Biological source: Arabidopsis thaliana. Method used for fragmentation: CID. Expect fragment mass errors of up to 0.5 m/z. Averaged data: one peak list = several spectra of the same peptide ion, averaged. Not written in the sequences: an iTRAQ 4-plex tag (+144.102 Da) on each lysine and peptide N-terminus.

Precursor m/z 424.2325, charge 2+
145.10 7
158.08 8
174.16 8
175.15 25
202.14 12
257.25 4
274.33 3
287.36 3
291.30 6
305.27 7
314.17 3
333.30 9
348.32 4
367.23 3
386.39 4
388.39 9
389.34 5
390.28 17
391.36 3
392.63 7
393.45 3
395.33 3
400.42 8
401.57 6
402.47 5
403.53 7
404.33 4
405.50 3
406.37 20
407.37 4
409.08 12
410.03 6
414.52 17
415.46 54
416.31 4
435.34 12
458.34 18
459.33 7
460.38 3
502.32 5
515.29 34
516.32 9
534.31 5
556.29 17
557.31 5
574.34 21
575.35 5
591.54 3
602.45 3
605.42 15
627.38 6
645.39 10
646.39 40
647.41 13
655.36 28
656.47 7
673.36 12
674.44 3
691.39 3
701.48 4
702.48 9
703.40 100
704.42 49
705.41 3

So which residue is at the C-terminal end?
That is arginine (R).

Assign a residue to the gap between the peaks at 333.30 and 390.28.
Delta = 56.98; match: glycine (G) (residue mass 57.02).

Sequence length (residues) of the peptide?
Length: 7 residues.

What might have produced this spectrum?
GMGPSVR
ID confidence: fairly high

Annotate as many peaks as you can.
175.15 -> y1 | 274.33 -> y2 | 458.34 -> y4 | 515.29 -> y5 | 646.39 -> y6 | 202.14 -> b1 | 333.30 -> b2 | 390.28 -> b3 | 574.34 -> b5 | 673.36 -> b6 | 257.25 -> y2-NH3 | 556.29 -> b5-H2O | 655.36 -> b6-H2O | 174.16 -> a1 | 305.27 -> a2 | 645.39 -> a6 | 415.46 -> prec-H2O^2 | 391.36 -> b3 13C | 516.32 -> y5 13C | 557.31 -> b5-H2O 13C | 575.35 -> b5 13C | 647.41 -> y6 13C | 656.47 -> b6-H2O 13C | 674.44 -> b6 13C

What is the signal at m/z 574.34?
Peak at m/z 574.34, assigned b5: the first 5 residues (GMGPS), charge 1+.